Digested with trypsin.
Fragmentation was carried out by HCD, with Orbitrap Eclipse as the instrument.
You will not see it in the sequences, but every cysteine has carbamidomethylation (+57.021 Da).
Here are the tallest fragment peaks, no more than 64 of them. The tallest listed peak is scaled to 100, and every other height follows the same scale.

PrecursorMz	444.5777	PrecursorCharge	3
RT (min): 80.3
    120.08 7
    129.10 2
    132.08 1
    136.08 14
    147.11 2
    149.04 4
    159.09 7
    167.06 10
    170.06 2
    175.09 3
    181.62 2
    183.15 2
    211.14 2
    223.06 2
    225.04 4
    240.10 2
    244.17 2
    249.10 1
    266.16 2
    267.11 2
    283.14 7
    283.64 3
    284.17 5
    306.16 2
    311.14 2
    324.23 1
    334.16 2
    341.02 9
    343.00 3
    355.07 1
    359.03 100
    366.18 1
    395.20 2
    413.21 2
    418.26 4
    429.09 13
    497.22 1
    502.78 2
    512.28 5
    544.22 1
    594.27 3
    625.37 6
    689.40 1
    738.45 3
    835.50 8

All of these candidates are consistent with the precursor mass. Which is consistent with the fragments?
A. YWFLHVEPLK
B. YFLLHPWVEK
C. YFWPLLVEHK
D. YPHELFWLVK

C, namely YFWPLLVEHK. Matched b and y ions by option: 4 for A, 2 for B, 11 for C and 1 for D.

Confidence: 0.99
Explained peaks:
  147.11 y1
  284.17 y2
  413.21 y3
  512.28 y4
  625.37 y5
  738.45 y6
  835.50 y7
  418.26 y7++
  311.14 b2
  497.22 b3
  594.27 b4
  129.10 y1-H2O
  266.16 y2-H2O
  395.20 y3-H2O
  502.78 y8-NH3++
  283.14 a2
  324.23 PLL internal
  366.18 VEH internal
  689.40 PLLVEH internal
  120.08 immonium F
  136.08 immonium Y
  159.09 immonium W